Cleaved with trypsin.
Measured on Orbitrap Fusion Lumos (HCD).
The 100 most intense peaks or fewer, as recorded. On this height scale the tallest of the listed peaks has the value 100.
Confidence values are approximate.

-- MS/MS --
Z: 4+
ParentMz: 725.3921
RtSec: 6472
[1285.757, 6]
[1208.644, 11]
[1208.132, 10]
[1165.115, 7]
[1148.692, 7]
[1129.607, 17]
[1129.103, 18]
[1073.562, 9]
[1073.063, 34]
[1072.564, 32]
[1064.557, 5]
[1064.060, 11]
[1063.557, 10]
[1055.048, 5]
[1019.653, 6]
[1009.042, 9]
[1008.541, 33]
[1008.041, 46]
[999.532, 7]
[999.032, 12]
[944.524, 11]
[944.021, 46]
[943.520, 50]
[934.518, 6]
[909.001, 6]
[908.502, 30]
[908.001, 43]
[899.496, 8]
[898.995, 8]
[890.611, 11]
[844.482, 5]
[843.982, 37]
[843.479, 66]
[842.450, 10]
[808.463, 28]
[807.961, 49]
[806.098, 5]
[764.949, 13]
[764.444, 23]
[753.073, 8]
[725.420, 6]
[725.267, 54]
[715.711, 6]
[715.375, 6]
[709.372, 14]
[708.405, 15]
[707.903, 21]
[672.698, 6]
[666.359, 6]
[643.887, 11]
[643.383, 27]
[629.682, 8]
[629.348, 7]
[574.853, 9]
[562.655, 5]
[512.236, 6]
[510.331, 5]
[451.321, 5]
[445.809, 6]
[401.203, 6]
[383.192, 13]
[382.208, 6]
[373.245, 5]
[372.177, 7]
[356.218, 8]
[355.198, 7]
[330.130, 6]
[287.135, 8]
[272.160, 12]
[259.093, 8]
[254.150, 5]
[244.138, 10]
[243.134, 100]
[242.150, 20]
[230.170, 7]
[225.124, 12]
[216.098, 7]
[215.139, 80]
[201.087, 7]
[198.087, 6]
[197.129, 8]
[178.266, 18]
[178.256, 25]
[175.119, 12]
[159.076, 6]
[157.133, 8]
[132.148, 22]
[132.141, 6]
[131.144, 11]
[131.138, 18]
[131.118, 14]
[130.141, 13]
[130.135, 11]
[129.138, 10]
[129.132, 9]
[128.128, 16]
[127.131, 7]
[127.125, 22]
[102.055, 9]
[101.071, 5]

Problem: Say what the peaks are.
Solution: 175.119 is y1 +R, 890.611 is y5, 445.809 is y5^2, 1019.653 is y6 +E, 510.331 is y6^2, 1148.692 is y7 +E, 574.853 is y7^2, 1285.757 is y8 +H, 643.383 is y8^2, 707.903 is y9^2 +E, 764.444 is y10^2 +L, 807.961 is y11^2 +S, 843.479 is y12^2 +A, 562.655 is y12^3, 908.001 is y13^2 +E, 943.520 is y14^2 +A, 629.348 is y14^3, 1008.041 is y15^2 +E, 1072.564 is y16^2 +E, 715.375 is y16^3, 1129.103 is y17^2 +L, 753.073 is y17^3, 1208.132 is y19^2 +SA, 243.134 is b2 +LE, 356.218 is b3 +L, 898.995 is y13-18^2, 934.518 is y14-18^2, 999.032 is y15-18^2, 1063.557 is y16-18^2, 225.124 is b2-18, 215.139 is a2, 159.076 is int(SA), 198.087 is int(QS-18), 201.087 is int(EA), 216.098 is int(QS), 242.150 is int(LQ), 254.150 is int(SAL-18), 259.093 is int(EE), 272.160 is int(SAL), 287.135 is int(QSA), 330.130 is int(EEA), 372.177 is int(LEE), 401.203 is int(SALE), 101.071 is immonium Q, 102.055 is immonium E, 127.125 is tag reporter, 127.131 is tag reporter, 128.128 is tag reporter, 129.132 is tag reporter, 129.138 is tag reporter, 130.135 is tag reporter, 130.141 is tag reporter, 131.138 is tag reporter, 131.144 is tag reporter, 132.141 is tag reporter, 132.148 is tag reporter, 244.138 is b2 isotope, 629.682 is y14^3 isotope, 643.887 is y8^2 isotope, 708.405 is y9^2 isotope, 715.711 is y16^3 isotope, 764.949 is y10^2 isotope, 808.463 is y11^2 isotope, 843.982 is y12^2 isotope, 844.482 is y12^2 2nd isotope, 899.496 is y13-18^2 isotope, 908.502 is y13^2 isotope, 909.001 is y13^2 2nd isotope, 944.021 is y14^2 isotope, 944.524 is y14^2 2nd isotope, 999.532 is y15-18^2 isotope, 1008.541 is y15^2 isotope, 1009.042 is y15^2 2nd isotope, 1064.060 is y16-18^2 isotope, 1064.557 is y16-18^2 2nd isotope, 1073.063 is y16^2 isotope, 1073.562 is y16^2 2nd isotope, 1129.607 is y17^2 isotope, 1208.644 is y19^2 isotope

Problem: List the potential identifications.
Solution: LELQSALEEAEASLEHEEGK(tmtpro)ILR
Probability: 99%

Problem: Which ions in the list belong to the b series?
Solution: b2 and b3.

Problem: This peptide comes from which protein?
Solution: Myosin-6 (Myh6, Q02566), residues 1540 to 1562; number of other genes with the same peptide: 1.

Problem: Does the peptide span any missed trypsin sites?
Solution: 1, on the C-terminal side of K20.

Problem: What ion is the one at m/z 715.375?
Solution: Peak m/z 715.375 -> y16^3: the last 16 residues (EEAEASLEHEEGKILR), charge 3+.